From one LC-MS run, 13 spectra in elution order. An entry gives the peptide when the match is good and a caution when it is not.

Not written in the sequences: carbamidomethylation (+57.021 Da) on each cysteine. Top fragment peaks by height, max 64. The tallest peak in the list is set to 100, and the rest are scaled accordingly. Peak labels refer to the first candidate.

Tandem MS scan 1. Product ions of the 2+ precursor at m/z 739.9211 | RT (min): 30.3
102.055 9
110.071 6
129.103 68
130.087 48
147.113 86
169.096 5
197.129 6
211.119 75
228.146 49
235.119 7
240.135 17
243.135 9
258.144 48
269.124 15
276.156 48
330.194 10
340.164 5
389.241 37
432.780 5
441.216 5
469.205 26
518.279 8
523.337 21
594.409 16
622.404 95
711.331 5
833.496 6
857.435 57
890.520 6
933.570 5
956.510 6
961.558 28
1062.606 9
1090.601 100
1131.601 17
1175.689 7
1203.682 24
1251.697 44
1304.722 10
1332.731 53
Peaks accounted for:
| m/z | ion |
|---|---|
| 147.113 | y1+ +K |
| 276.156 | y2+ +E |
| 389.241 | y3+ +L |
| 518.279 | y4+ +E |
| 857.435 | y8+ |
| 956.510 | y9+ +V |
| 1251.697 | y12+ +PVV |
| 228.146 | b2+ +AR |
| 523.337 | b5+ +PVV |
| 622.404 | b6+ +V |
| 833.496 | b8+ +PN |
| 890.520 | b9+ +G |
| 961.558 | b10+ +A |
| 1090.601 | b11+ +E |
| 1203.682 | b12+ +L |
| 1332.731 | b13+ +E |
| 129.103 | y1-H2O+ |
| 130.087 | y1-NH3+ |
| 258.144 | y2-H2O+ |
| 211.119 | b2-NH3+ |
| 594.409 | a6+ |
| 1062.606 | a11+ |
| 1175.689 | a12+ |
| 197.129 | int PV |
| 243.135 | int EL |
| 269.124 | int PNG |
| 340.164 | int PNGA |
| 469.205 | int PNGAE |
| 102.055 | imm. E |
ID: ARPVVVPNGAELEK (firm)

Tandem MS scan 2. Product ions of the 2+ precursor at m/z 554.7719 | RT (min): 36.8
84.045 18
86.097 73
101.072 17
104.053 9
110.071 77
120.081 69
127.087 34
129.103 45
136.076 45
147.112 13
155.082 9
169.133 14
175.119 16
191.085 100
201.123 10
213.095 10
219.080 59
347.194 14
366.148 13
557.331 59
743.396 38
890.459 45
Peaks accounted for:
| m/z | ion |
|---|---|
| 147.112 | y1+ +K |
| 347.194 | y3+ +AE |
| 557.331 | y5+ +PL |
| 743.396 | y7+ +GE |
| 890.459 | y8+ +F |
| 219.080 | b2+ +M[Oxidation]A |
| 366.148 | b3+ +F |
| 129.103 | y1-H2O+ |
| 155.082 | b2-CH4SO+ |
| 191.085 | a2+ |
| 84.045 | imm. E-H2O |
| 86.097 | imm. L/I |
| 104.053 | imm. M |
| 120.081 | imm. F |
ID: M[Oxidation]AFGEPLAEK (firm)

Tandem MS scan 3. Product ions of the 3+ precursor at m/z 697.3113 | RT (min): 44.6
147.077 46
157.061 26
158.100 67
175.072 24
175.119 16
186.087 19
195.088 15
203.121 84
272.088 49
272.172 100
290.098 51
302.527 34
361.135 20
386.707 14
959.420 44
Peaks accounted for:
| m/z | ion |
|---|---|
| 175.119 | y1+ +R |
| 272.172 | y2+ +P |
| 959.420 | y8+ |
| 175.072 | b2+ +SS |
| 290.098 | b3+ +D |
| 361.135 | b4+ +A |
| 157.061 | b2-H2O+ |
| 272.088 | b3-H2O+ |
| 147.077 | a2+ |
| 186.087 | int QG |
| 195.088 | int GH |
ID: SSDAYTLAGHQGGEEWEPR (good)

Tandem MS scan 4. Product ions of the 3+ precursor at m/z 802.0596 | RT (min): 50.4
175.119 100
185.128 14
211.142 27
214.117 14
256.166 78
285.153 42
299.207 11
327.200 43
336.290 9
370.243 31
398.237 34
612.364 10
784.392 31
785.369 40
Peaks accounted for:
| m/z | ion |
|---|---|
| 175.119 | y1+ +R |
| 256.166 | b3+ +AAI |
| 327.200 | b4+ +A |
| 398.237 | b5+ +A |
| 612.364 | b7+ +LT |
| 299.207 | a4+ |
| 370.243 | a5+ |
| 185.128 | int AI |
ID: AAIAALTGPQNEAEQM[Oxidation]RQAFDR (tentative)

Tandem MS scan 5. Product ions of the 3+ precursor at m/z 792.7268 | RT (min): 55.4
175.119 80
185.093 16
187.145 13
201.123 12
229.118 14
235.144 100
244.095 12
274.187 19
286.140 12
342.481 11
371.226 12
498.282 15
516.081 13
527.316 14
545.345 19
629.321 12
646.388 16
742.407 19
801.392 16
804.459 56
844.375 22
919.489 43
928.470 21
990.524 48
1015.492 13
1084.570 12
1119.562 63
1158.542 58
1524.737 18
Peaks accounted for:
| m/z | ion |
|---|---|
| 175.119 | y1+ +R |
| 274.187 | y2+ +V |
| 545.345 | y5+ +ASI |
| 646.388 | y6+ +T |
| 804.459 | y8+ +GT |
| 919.489 | y9+ +D |
| 990.524 | y10+ +A |
| 1119.562 | y11+ +E |
| 286.140 | b3+ +GVE |
| 844.375 | b8+ |
| 1158.542 | b12+ |
| 201.123 | int SI |
| 229.118 | int VE |
| 244.095 | int ADG |
ID: GVEDRASEVGSAVEADGTTASIVR (good)

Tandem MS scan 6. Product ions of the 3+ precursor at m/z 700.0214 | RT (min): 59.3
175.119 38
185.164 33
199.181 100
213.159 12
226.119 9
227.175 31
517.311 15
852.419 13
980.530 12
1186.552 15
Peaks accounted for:
| m/z | ion |
|---|---|
| 175.119 | y1+ +R |
| 517.311 | y5+ |
| 852.419 | y8+ +GYD |
| 980.530 | y9+ +K |
| 227.175 | b2+ +II |
| 199.181 | a2+ |
ID: IIASAVDDFGEKGYDGATIR (good)

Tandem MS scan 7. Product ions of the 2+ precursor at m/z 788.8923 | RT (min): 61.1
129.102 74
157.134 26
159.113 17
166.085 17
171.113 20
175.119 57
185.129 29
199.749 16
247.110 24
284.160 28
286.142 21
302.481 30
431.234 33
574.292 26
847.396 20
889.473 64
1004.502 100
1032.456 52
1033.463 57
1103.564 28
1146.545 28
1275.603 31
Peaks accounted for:
| m/z | ion |
|---|---|
| 175.119 | y1+ +R |
| 574.292 | y5+ |
| 889.473 | y8+ +TTL |
| 1004.502 | y9+ +D |
| 1103.564 | y10+ +V |
| 1275.603 | y12+ +GD |
| 284.160 | b3-H2O+ |
| 171.113 | int LG |
| 286.142 | int LGD |
ID: STLGDVDTTLGDVQR (good)

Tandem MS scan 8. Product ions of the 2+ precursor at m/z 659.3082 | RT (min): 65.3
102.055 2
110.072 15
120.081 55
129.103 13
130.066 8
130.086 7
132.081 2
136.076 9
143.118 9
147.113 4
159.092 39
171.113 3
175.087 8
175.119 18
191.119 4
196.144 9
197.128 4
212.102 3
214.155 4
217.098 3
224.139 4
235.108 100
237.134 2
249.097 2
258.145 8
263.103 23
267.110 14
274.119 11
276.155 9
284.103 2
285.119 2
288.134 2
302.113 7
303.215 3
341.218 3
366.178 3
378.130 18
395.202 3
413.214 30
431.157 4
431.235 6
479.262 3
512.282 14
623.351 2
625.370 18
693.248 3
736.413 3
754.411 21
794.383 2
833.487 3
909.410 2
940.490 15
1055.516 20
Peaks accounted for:
| m/z | ion |
|---|---|
| 147.113 | y1+ +K |
| 276.155 | y2+ +E |
| 413.214 | y3+ +H |
| 512.282 | y4+ +V |
| 625.370 | y5+ +I |
| 754.411 | y6+ +E |
| 940.490 | y7+ +W |
| 1055.516 | y8+ +D |
| 263.103 | b2+ +DF |
| 378.130 | b3+ +D |
| 693.248 | b5+ +WE |
| 129.103 | y1-H2O+ |
| 130.086 | y1-NH3+ |
| 258.145 | y2-H2O+ |
| 395.202 | y3-H2O+ |
| 235.108 | a2+ |
| 237.134 | int VH |
| 249.097 | int HE-H2O |
| 267.110 | int HE |
| 274.119 | int DW-CO |
| 302.113 | int DW |
| 366.178 | int VHE |
| 431.157 | int DWE |
| 479.262 | int EIVH |
| 102.055 | imm. E |
| 110.072 | imm. H |
| 120.081 | imm. F |
| 159.092 | imm. W |
ID: DFDWEIVHEK (firm)

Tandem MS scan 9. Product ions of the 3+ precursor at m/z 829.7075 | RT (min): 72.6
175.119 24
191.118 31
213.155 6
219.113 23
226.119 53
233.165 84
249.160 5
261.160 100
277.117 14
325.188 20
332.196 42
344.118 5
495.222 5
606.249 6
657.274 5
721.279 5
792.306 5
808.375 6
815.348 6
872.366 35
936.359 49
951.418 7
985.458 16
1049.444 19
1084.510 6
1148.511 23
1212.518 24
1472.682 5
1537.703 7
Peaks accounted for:
| m/z | ion |
|---|---|
| 175.119 | y1+ +R |
| 606.249 | y4+ +M[Oxidation]M[Oxidation]H |
| 721.279 | y5+ +D |
| 792.306 | y6+ +A |
| 936.359 | y8+ +GS |
| 1049.444 | y9+ +I |
| 1212.518 | y10+ +Y |
| 261.160 | b2+ +IF |
| 332.196 | b3+ +A |
| 951.418 | b9+ |
| 657.274 | y5-CH4SO+ |
| 815.348 | y7-CH4SO+ |
| 872.366 | y8-CH4SO+ |
| 1148.511 | y10-CH4SO+ |
| 233.165 | a2+ |
| 808.375 | precursor-CH4SO+++ |
| 191.118 | int FA-CO |
| 219.113 | int FA |
| 226.119 | int PQ |
| 277.117 | int FE |
| 325.188 | int PQV |
| 344.118 | int NGGD |
| 495.222 | int FAFE |
ID: IFAFENGGDPQVYIGSADM[Oxidation]M[Oxidation]HR (good)

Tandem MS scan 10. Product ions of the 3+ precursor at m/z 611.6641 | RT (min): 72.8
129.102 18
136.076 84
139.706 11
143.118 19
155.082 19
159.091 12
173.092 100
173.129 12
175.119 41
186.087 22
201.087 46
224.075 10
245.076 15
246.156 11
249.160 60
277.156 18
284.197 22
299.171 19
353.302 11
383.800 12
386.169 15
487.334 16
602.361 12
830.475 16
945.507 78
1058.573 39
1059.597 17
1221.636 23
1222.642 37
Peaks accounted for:
| m/z | ion |
|---|---|
| 175.119 | y1+ +R |
| 246.156 | y2+ +A |
| 487.334 | y4+ +KI |
| 602.361 | y5+ +D |
| 830.475 | y7+ +EV |
| 945.507 | y8+ +D |
| 1058.573 | y9+ +I |
| 1221.636 | y10+ +Y |
| 201.087 | b2+ +AE |
| 386.169 | b4+ +QG |
| 173.092 | a2+ |
| 186.087 | int QG |
| 245.076 | int DE |
| 249.160 | int IY-CO |
| 277.156 | int IY |
| 284.197 | int GII |
| 299.171 | int QGI |
| 136.076 | imm. Y |
ID: AEQGIIYIDEVDKIAR (firm)

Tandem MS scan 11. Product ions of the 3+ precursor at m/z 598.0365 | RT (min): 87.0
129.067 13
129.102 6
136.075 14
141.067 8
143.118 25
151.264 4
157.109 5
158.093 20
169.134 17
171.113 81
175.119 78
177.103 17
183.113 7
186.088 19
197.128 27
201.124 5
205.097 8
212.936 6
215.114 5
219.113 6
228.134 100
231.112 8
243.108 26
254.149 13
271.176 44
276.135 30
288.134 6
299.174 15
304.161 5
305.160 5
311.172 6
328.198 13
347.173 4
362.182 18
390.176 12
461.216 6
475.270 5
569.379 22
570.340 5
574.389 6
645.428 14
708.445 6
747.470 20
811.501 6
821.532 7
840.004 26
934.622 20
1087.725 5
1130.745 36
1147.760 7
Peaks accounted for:
| m/z | ion |
|---|---|
| 175.119 | y1+ +R |
| 569.379 | y5+ |
| 1147.760 | y10+ |
| 574.389 | y10++ |
| 645.428 | y12++ +AA |
| 747.470 | y14++ +GF |
| 811.501 | y16++ +GA |
| 840.004 | y17++ +G |
| 171.113 | b2+ +IG |
| 228.134 | b3+ +G |
| 299.174 | b4+ +A |
| 157.109 | y1-H2O+ |
| 158.093 | y1-NH3+ |
| 271.176 | y2-NH3+ |
| 708.445 | y6-NH3+ |
| 821.532 | y7-NH3+ |
| 934.622 | y8-NH3+ |
| 1130.745 | y10-NH3+ |
| 143.118 | a2+ |
| 129.067 | int GA |
| 169.134 | int PV-CO |
| 177.103 | int GF-CO |
| 186.088 | int GGA |
| 197.128 | int PV |
| 205.097 | int GF |
| 219.113 | int FA |
| 243.108 | int GGAG |
| 276.135 | int AGF |
| 347.173 | int AGFA |
ID: IGGAGFAAPVLLRPLAIR (good)

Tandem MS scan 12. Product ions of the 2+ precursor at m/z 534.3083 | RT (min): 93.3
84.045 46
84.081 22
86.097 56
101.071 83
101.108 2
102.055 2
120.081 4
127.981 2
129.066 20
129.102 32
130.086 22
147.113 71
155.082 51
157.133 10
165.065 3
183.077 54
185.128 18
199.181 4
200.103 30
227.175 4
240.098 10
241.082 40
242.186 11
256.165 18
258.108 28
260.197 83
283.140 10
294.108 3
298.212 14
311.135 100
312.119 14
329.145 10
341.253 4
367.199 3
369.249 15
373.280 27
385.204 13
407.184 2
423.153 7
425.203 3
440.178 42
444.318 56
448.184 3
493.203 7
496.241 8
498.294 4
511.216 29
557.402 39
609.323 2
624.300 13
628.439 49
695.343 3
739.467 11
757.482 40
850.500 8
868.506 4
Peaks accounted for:
| m/z | ion |
|---|---|
| 147.113 | y1+ +K |
| 260.197 | y2+ +L |
| 373.280 | y3+ +I |
| 444.318 | y4+ +A |
| 557.402 | y5+ +L |
| 628.439 | y6+ +A |
| 757.482 | y7+ +E |
| 183.077 | b2+ +[Gln->pyro-Glu]-QA |
| 311.135 | b3+ +Q |
| 440.178 | b4+ +E |
| 511.216 | b5+ +A |
| 624.300 | b6+ +L |
| 695.343 | b7+ +A |
| 129.102 | y1-H2O+ |
| 130.086 | y1-NH3+ |
| 242.186 | y2-H2O+ |
| 739.467 | y7-H2O+ |
| 868.506 | y8-NH3+ |
| 165.065 | b2-H2O+ |
| 294.108 | b3-NH3+ |
| 423.153 | b4-NH3+ |
| 493.203 | b5-H2O+ |
| 84.045 | a1+ |
| 155.082 | a2+ |
| 283.140 | a3+ |
| 157.133 | int AL-CO |
| 185.128 | int AL |
| 199.181 | int IL-CO |
| 200.103 | int AQ |
| 227.175 | int IL |
| 240.098 | int QE-H2O |
| 256.165 | int ALA |
| 258.108 | int QE |
| 298.212 | int LAI |
| 329.145 | int AQE |
| 369.249 | int ALAI |
| 84.081 | imm. K-NH3 |
| 86.097 | imm. L/I |
| 101.071 | imm. Q |
| 101.108 | imm. K |
| 102.055 | imm. E |
ID: [Gln->pyro-Glu]-QAQEALAILK (firm)

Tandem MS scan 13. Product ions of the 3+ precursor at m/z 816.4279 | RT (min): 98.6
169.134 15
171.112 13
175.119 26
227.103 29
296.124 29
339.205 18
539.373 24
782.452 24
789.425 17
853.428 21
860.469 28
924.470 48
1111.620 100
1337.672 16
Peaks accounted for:
| m/z | ion |
|---|---|
| 175.119 | y1+ +R |
| 853.428 | y7+ |
| 924.470 | y8+ +A |
| 539.373 | b5+ |
| 782.452 | b8+ +GAD |
| 1111.620 | b11+ +LTD |
| 860.469 | y8-CH4SO+ |
| 789.425 | b16-NH3++ |
| 227.103 | int PE |
ID: RALVVGADLTDPESVAAM[Oxidation]FEAIR (good)

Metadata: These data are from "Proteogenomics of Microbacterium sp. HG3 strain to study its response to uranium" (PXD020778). The biological source of the sample is Microbacterium sp. The study examines the proteome of Microbacterium sp. HG3 exposed to 10 µM uranyl nitrate compared with unexposed control cultures. Samples were taken 30 min, 4 h and 24 h after exposure, and spectra were searched against a protein database derived from the strain's complete genome. The sample: strain: HG3. The digesting enzyme was trypsin. For these measurements the instrument was Q Exactive HF.